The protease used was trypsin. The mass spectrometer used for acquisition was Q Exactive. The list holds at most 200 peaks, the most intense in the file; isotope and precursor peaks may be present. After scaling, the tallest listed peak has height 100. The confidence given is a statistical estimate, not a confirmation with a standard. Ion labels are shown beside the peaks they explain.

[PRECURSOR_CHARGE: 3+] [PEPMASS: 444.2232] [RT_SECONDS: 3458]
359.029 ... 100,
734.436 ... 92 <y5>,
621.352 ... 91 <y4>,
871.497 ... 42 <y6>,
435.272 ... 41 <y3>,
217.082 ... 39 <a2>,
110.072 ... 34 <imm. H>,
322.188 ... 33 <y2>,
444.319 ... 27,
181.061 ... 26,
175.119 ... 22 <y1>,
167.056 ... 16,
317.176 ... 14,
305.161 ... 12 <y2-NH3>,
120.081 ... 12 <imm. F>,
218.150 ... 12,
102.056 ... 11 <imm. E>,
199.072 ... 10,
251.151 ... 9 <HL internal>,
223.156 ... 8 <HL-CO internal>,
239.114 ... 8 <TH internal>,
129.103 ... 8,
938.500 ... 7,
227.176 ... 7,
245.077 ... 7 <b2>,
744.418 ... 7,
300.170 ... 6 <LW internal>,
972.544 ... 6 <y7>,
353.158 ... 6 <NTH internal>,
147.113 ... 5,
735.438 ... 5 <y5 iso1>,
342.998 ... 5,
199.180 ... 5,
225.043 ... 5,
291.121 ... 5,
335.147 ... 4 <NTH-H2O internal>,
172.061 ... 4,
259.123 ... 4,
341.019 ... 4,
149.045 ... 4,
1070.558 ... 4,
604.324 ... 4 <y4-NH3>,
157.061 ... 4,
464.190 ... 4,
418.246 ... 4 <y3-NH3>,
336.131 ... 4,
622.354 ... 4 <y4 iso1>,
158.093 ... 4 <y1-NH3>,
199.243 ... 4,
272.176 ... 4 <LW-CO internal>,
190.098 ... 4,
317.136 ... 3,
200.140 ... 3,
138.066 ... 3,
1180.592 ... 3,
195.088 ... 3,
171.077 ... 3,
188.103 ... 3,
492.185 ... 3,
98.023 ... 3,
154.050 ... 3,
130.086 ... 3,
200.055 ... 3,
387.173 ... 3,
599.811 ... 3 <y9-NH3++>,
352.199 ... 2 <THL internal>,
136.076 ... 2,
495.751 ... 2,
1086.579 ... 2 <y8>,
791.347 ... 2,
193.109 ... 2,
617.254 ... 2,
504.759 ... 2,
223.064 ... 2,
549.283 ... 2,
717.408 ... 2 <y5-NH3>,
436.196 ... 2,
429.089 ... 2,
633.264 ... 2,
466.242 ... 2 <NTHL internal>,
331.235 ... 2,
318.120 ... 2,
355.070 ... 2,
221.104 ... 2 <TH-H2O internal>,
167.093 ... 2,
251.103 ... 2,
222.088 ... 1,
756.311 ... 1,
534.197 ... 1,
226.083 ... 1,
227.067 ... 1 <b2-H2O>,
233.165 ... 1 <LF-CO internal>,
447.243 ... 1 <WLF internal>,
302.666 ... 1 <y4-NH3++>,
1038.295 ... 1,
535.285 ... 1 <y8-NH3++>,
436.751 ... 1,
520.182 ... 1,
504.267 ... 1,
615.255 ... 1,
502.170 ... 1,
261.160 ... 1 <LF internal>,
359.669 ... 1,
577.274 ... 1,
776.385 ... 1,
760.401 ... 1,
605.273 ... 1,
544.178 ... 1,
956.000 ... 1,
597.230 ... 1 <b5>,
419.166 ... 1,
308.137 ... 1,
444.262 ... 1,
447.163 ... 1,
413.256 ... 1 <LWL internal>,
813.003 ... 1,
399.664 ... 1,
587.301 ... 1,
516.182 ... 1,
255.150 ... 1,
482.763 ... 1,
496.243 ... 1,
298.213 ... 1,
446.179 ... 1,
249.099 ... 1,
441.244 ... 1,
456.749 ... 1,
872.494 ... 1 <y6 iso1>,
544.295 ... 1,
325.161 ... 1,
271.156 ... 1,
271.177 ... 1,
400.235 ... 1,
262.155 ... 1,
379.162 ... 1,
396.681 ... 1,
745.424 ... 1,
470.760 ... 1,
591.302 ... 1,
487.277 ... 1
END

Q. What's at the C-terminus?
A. R (arginine).

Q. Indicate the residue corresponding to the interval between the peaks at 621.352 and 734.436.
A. The step is 113.084; leucine or isoleucine (L/I) has residue mass 113.084 and matches it.

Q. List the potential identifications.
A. DENTHLWLFR
Probability: 99%
Close rivals: nothing close

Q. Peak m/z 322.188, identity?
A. The peak at m/z 322.188 comes from y2, that is, the last 2 residues (FR), charge 1+.